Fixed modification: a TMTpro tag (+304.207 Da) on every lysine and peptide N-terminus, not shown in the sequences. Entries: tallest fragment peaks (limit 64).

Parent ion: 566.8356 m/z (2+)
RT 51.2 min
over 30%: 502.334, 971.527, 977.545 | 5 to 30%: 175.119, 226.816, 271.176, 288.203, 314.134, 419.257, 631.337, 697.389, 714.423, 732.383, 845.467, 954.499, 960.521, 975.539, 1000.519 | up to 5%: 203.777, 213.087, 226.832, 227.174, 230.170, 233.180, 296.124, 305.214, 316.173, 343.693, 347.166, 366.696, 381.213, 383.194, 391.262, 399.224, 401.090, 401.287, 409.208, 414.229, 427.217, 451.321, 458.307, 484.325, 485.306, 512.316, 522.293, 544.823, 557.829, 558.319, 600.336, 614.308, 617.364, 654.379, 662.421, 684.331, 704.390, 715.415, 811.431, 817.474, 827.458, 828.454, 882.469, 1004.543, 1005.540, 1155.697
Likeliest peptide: NPDTLIR
ID confidence: strong, 95%
Theoretical neutral mass: 1131.6573 Da
Residues the ladder does not order: none
Ions assigned: 175.119 y1; 288.203 y2; 401.287 y3; 502.334 y4; 617.364 y5; 419.257 b1; 631.337 b3; 732.383 b4; 845.467 b5; 271.176 y2-NH3; 484.325 y4-H2O; 485.306 y4-NH3; 600.336 y5-NH3; 697.389 y6-NH3; 614.308 b3-NH3; 827.458 b5-H2O; 391.262 a1; 704.390 a4; 817.474 a5; 557.829 p-H2O²⁺; 558.319 p-NH3²⁺; 213.087 internal-PD; 227.174 internal-LI; 296.124 internal-PDT-H2O; 314.134 internal-PDT; 427.217 internal-PDTL; 305.214 cleaved tag

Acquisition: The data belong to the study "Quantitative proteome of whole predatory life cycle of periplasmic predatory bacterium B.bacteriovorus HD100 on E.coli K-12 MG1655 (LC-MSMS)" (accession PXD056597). In terms of species, the sample is from Bdellovibrio bacteriovorus HD100. Conditions of this sample: strain: HD100 and K-12 MG1655; material: cell pellet; genotype: wild type; medium: Ca/HEPES buffer. Peptides were produced with trypsin as the protease. MS used: Orbitrap Fusion Lumos.